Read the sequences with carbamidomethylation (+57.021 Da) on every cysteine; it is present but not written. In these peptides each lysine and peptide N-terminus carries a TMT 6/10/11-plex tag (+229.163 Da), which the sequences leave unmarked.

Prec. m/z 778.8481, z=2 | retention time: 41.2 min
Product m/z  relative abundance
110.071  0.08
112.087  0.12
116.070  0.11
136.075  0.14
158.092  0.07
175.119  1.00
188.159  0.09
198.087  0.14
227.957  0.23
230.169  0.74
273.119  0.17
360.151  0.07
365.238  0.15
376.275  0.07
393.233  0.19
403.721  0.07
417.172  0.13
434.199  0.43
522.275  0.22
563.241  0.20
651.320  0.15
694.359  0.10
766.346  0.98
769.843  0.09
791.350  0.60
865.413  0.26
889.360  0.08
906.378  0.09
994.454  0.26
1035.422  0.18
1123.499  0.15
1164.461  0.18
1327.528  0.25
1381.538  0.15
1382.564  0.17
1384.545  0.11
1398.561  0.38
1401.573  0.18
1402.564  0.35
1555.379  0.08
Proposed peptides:
1) YEEDVEEGSDR (0.99)
PTMs: only the fixed ones | Calculated monoisotopic mass: 1555.6841 Da | Mass error: -1.6 ppm | Bond coverage: 8 of 10
Explained peaks: 112.087 = imm R-NH3 | 136.075 = imm Y | 158.092 = y1-NH3 | 175.119 = y1 | 230.169 = whole tag | 273.119 = y2-NH3 | 360.151 = y3-NH3 | 365.238 = a1 | 393.233 = b1 | 417.172 = y4-NH3 | 434.199 = y4 | 522.275 = b2 | 563.241 = y5 | 651.320 = b3 | 766.346 = b4 | 769.843 = p-H2O^2 | 791.350 = y7 | 865.413 = b5 | 889.360 = y8-NH3 | 906.378 = y8 | 994.454 = b6 | 1035.422 = y9 | 1123.499 = b7 | 1164.461 = y10

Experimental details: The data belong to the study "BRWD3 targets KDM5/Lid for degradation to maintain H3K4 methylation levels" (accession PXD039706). The sample was obtained from Drosophila melanogaster. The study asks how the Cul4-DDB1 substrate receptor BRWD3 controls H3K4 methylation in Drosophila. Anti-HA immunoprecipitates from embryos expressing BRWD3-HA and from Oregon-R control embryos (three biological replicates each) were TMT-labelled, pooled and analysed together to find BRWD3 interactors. Recorded for this sample: material: embryos; time: 18-24 h after egg laying; extract: anti-HA immunoprecipitation; mixed conditions: BRWD3-HA IP and Oregon-R control IP, 3 replicates each. The enzyme used for digestion was trypsin. Instrument = Orbitrap Fusion; fragmentation = HCD.